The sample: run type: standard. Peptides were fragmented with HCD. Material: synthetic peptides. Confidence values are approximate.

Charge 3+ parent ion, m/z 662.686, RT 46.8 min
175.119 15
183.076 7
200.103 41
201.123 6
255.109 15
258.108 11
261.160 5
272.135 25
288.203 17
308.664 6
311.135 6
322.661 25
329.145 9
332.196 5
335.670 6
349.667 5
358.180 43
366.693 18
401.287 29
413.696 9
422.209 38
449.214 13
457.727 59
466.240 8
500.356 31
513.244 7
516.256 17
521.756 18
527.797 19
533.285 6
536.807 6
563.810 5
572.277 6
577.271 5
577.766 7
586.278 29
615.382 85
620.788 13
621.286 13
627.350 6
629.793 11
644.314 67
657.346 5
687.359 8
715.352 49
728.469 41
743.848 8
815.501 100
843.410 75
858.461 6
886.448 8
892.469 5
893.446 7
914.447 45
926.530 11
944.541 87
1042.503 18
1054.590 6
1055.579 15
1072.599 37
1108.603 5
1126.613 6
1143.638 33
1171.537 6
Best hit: DRPFQAQAQESLDVLLR (very strong)
Modifications: none
Marked peaks: y1 at 175.119; QA internal at 200.103; SL internal at 201.123; b2-NH3 at 255.109; QE internal at 258.108; b2 at 272.135; y2 at 288.203; AQE-H2O internal at 311.135; b5^2 at 322.661; AQE internal at 329.145; b6-NH3^2 at 349.667; b6^2 at 358.180; y3 at 401.287; b7-NH3^2 at 413.696; b7^2 at 422.209; b8-NH3^2 at 449.214; b8^2 at 457.727; y4 at 500.356; b9-NH3^2 at 513.244; b4 at 516.256; b9^2 at 521.756; y9-H2O^2 at 527.797; y9^2 at 536.807; y10-NH3^2 at 563.810; b10-H2O^2 at 577.271; b10-NH3^2 at 577.766; b10^2 at 586.278; y5 at 615.382; b11-H2O^2 at 620.788; b11-NH3^2 at 621.286; y11-H2O^2 at 627.350; b11^2 at 629.793; b5 at 644.314; a6 at 687.359; b6 at 715.352; y6 at 728.469; b13^2 at 743.848; y7 at 815.501; b7 at 843.410; a8 at 886.448; b8 at 914.447; y8-H2O at 926.530; y8 at 944.541; b9 at 1042.503; y9-H2O at 1054.590; y9-NH3 at 1055.579; y9 at 1072.599; y10-NH3 at 1126.613; y10 at 1143.638